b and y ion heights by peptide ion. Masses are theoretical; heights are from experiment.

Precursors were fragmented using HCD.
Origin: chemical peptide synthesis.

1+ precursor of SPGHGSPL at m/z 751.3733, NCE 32
185.092 4 b_2+
229.155 9 y_2+
379.172 47 b_4+
436.194 43 b_5+
510.267 23 y_5+
523.226 100 b_6+
567.289 12 y_6+
664.341 17 y_7+

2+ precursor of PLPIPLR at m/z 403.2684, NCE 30
175.119 4 y_1+
211.144 21 b_2+
288.203 1 y_2+
298.200 9 y_5++
308.197 1 b_3+
354.742 1 y_6++
385.256 28 y_3+
421.281 1 b_4+
498.340 3 y_4+
595.393 100 y_5+
708.477 4 y_6+

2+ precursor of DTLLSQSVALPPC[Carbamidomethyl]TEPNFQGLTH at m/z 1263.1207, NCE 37
156.077 34 y_1+
217.082 26 b_2+
257.124 23 y_2+
330.166 86 b_3+
427.230 31 y_4+
443.250 49 b_4+
530.282 25 b_5+
555.289 11 y_5+
658.341 10 b_6+
702.357 22 y_6+
745.373 21 b_7+
749.343 10 y_13++
816.400 6 y_7+
844.441 6 b_8+
913.453 100 y_8+
1042.495 4 y_9+
1303.574 4 y_11+
1400.626 10 y_12+
1497.679 35 y_13+

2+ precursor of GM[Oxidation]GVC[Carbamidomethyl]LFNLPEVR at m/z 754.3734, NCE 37
175.119 35 y_1+
205.064 73 b_2+
262.086 66 b_3+
274.187 62 y_2+
361.154 10 b_4+
403.230 5 y_3+
500.283 100 y_4+
521.185 2 b_5+
613.367 27 y_5+
634.269 2 b_6+
727.410 45 y_6+
781.337 1 b_7+
874.478 67 y_7+
987.562 34 y_8+
1147.593 78 y_9+
1246.661 6 y_10+
1303.683 21 y_11+

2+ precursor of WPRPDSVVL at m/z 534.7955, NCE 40
132.102 95 y_1+
231.170 22 y_2+
370.180 8 b_6++
440.240 9 b_3+
652.320 59 b_5+
739.352 100 b_6+
838.421 96 b_7+
882.504 14 y_8+
937.489 18 b_8+

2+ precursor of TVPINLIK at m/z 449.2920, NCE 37
147.113 95 y_1+
201.123 87 b_2+
260.197 64 y_2+
349.234 63 y_6++
373.281 37 y_3+
487.324 85 y_4+
600.408 58 y_5+
697.461 100 y_6+